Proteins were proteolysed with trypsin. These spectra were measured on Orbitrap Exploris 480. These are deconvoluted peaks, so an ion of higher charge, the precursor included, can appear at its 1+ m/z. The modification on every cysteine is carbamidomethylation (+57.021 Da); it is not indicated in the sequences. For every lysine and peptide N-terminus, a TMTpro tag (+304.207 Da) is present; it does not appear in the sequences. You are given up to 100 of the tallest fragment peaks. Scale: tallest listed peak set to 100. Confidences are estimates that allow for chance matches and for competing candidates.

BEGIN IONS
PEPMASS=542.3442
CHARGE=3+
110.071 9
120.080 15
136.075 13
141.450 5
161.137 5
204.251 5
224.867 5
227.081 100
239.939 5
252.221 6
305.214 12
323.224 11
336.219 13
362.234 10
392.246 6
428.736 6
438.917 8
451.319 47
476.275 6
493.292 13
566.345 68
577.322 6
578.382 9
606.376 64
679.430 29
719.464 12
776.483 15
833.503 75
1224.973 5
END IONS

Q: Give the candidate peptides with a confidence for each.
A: STLIGGLLDK [99%]

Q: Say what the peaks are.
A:
b6: 833.50
y2: 566.35
b3: 606.38
y1: 451.32
y3: 679.43
b5: 776.48
b2: 493.29
whole tag: 305.21
b4: 719.46
a3: 578.38
b1: 392.25

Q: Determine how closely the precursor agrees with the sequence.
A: Referenced to the computed m/z of 542.3425, the error is +3.1 ppm.